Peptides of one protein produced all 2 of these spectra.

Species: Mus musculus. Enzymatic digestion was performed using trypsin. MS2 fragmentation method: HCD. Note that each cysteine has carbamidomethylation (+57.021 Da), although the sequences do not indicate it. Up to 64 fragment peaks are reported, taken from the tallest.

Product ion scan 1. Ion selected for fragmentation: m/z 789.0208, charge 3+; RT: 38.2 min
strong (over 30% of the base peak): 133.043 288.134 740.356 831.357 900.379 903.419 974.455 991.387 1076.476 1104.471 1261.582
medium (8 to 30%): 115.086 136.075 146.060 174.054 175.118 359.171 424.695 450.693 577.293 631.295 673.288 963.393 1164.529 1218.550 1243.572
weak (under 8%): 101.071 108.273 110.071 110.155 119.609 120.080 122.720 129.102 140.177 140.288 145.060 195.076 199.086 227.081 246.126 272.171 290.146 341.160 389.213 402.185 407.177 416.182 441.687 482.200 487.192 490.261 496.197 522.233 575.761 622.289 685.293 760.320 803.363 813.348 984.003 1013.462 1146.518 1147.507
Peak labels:
175.118 → y1
290.146 → y2
389.213 → y3
490.261 → y4
577.293 → y5
740.356 → y6
903.419 → y7
974.455 → y8
1164.529 → y9
1261.582 → y10
631.295 → y10++
803.363 → y13++
145.060 → b2
673.288 → b7
760.320 → b8
831.357 → b9
416.182 → b9++
991.387 → b10
496.197 → b10++
1104.471 → b11
813.348 → b15++
1146.518 → y9-H2O
1147.507 → y9-NH3
1243.572 → y10-H2O
622.289 → y10-H2O++
407.177 → b9-H2O++
487.192 → b10-H2O++
963.393 → a10
1076.476 → a11
288.134 → int PW[+3.9949]
359.171 → int PW[+3.9949]A
522.233 → int PW[+3.9949]AY
685.293 → int PW[+3.9949]AYY
133.043 → Imm-C(cam)
136.075 → Imm-Y
Leading candidate: SGAGREDSACIPW[+3.9949]AYYSTVDR
How sure: 0.90

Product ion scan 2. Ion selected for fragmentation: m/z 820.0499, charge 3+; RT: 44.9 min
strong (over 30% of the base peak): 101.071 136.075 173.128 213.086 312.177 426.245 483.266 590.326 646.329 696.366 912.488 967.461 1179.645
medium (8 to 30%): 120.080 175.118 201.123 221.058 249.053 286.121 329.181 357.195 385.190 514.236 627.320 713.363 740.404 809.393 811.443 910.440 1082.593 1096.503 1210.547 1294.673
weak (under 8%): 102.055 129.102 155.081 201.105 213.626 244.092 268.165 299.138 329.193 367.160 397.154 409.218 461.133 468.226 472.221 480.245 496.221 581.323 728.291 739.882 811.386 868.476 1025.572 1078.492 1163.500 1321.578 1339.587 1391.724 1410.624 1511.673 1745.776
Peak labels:
175.118 → y1
329.193 → y3
426.245 → y4
213.626 → y4++
483.266 → y5
646.329 → y6
809.393 → y7
910.440 → y8
967.461 → y9
1096.503 → y10
1210.547 → y11
1339.587 → y12
1410.624 → y13
1511.673 → y14
1745.776 → y16
201.123 → b2
329.181 → b3
713.363 → b7
409.218 → y4-NH3
1078.492 → y10-H2O
1321.578 → y12-H2O
173.128 → a2
155.081 → int GP
244.092 → int EN
286.121 → int PMG
385.190 → int PMGV
472.221 → int PMGVS
101.071 → Imm-Q
102.055 → Imm-E
120.080 → Imm-F
136.075 → Imm-Y
Leading candidate: SIQPMGVSFTAENEGTYYGPPGR
How sure: 0.99

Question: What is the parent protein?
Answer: Ceruloplasmin (Cp, Q61147).

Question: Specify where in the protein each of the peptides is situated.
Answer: SIQPMGVSFTAENEGTYYGPPGR (473-495), SGAGREDSACIPWAYYSTVDR (860-880).

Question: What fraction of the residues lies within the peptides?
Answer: 44 of 1061 amino acid residues (4%).